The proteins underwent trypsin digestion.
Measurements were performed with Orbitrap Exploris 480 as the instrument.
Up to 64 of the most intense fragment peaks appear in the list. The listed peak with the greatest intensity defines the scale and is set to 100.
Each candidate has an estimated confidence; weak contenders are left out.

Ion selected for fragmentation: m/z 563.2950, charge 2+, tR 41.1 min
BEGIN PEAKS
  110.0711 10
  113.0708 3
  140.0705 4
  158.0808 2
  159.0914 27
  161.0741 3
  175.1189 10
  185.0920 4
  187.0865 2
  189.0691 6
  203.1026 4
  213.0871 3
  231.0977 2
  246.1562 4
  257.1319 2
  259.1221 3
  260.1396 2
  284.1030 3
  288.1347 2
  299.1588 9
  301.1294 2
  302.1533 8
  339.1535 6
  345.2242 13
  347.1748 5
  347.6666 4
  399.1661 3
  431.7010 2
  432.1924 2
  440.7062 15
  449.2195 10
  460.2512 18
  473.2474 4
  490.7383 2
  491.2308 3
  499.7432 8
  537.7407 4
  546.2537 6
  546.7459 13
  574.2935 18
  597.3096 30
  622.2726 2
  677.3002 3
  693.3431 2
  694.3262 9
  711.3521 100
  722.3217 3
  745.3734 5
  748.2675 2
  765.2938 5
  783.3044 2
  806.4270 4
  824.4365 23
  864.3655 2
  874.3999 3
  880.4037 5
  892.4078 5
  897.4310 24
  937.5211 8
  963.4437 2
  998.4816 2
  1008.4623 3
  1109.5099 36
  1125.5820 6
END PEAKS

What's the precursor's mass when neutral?
Evaluating 2 × (m/z − 1.00728) gives 1124.575 Da.

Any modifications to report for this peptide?
No reportable modification.

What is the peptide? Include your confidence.
GMIIHTNSPR
Estimated confidence: 99%

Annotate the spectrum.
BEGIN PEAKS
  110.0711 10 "Imm-H"
  113.0708 3 "unknown"
  140.0705 4 "unknown"
  158.0808 2 "unknown"
  159.0914 27 "unknown"
  161.0741 3 "a2+"
  175.1189 10 "y1+"
  185.0920 4 "internal SP"
  187.0865 2 "unknown"
  189.0691 6 "b2+"
  203.1026 4 "unknown"
  213.0871 3 "unknown"
  231.0977 2 "unknown"
  246.1562 4 "unknown"
  257.1319 2 "unknown"
  259.1221 3 "unknown"
  260.1396 2 "unknown"
  284.1030 3 "unknown"
  288.1347 2 "unknown"
  299.1588 9 "unknown"
  301.1294 2 "unknown"
  302.1533 8 "b3+"
  339.1535 6 "unknown"
  345.2242 13 "unknown"
  347.1748 5 "y6-H2O++"
  347.6666 4 "y6-NH3++"
  399.1661 3 "unknown"
  431.7010 2 "unknown"
  432.1924 2 "unknown"
  440.7062 15 "unknown"
  449.2195 10 "unknown"
  460.2512 18 "unknown"
  473.2474 4 "y4+"
  490.7383 2 "unknown"
  491.2308 3 "unknown"
  499.7432 8 "unknown"
  537.7407 4 "unknown"
  546.2537 6 "unknown"
  546.7459 13 "unknown"
  574.2935 18 "y5+"
  597.3096 30 "unknown"
  622.2726 2 "unknown"
  677.3002 3 "unknown"
  693.3431 2 "y6-H2O+"
  694.3262 9 "y6-NH3+"
  711.3521 100 "y6+"
  722.3217 3 "unknown"
  745.3734 5 "unknown"
  748.2675 2 "unknown"
  765.2938 5 "unknown"
  783.3044 2 "unknown"
  806.4270 4 "y7-H2O+"
  824.4365 23 "y7+"
  864.3655 2 "unknown"
  874.3999 3 "unknown"
  880.4037 5 "unknown"
  892.4078 5 "unknown"
  897.4310 24 "unknown"
  937.5211 8 "y8+"
  963.4437 2 "unknown"
  998.4816 2 "unknown"
  1008.4623 3 "unknown"
  1109.5099 36 "unknown"
  1125.5820 6 "precursor+"
END PEAKS

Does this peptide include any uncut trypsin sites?
None present.